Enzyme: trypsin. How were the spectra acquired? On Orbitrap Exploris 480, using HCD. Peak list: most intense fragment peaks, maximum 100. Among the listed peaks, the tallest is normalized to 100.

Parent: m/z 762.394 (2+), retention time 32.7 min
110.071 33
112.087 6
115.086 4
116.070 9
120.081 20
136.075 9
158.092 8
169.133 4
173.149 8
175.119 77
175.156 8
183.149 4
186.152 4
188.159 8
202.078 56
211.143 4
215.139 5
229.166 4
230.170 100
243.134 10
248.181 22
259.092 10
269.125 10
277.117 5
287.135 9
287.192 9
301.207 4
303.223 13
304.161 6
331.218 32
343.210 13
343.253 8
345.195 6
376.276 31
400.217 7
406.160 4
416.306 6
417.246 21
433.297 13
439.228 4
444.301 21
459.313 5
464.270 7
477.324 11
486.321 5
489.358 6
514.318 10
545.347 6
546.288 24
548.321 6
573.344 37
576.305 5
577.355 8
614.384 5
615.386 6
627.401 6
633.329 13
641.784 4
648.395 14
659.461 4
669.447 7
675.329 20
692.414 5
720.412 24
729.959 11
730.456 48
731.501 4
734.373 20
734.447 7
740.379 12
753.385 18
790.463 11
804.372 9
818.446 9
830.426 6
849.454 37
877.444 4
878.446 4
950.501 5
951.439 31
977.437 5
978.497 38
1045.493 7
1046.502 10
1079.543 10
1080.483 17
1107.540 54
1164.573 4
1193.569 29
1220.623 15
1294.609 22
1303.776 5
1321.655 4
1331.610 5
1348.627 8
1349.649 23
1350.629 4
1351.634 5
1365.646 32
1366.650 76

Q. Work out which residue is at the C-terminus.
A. R, arginine.

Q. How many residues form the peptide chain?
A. 10 amino acid residues.

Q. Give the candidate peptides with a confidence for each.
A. {"[TMT6plex]-TLEFEEELER": "99%"}

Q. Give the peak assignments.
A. [(230.170, "intact tag"), (175.119, "y1"), (1107.540, "b7"), (978.497, "b6"), (849.454, "b5"), (573.344, "b3"), (331.218, "b1"), (951.439, "y7"), (1193.569, "y9"), (720.412, "b4"), (546.288, "y4"), (444.301, "b2"), (417.246, "y3"), (675.329, "y5"), (120.081, "immonium F"), (753.385, "precursor-H2O++"), (1080.483, "y8"), (1220.623, "b8"), (303.223, "a1"), (243.134, "LE internal"), (1079.543, "a7"), (259.092, "EE internal"), (804.372, "y6"), (287.135, "y2-NH3"), (158.092, "y1-NH3"), (400.217, "y3-NH3"), (304.161, "y2"), (545.347, "a3"), (416.306, "a2"), (112.087, "immonium R-NH3"), (277.117, "EF internal"), (950.501, "a6"), (215.139, "LE-CO internal"), (692.414, "a4"), (406.160, "EFE internal")]

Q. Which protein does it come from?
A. RNA polymerase sigma-54 factor (rpoN, A0A1Z3W400, Chryseobacterium indologenes), residues 29 to 38 (other genes whose proteins hold it: 3).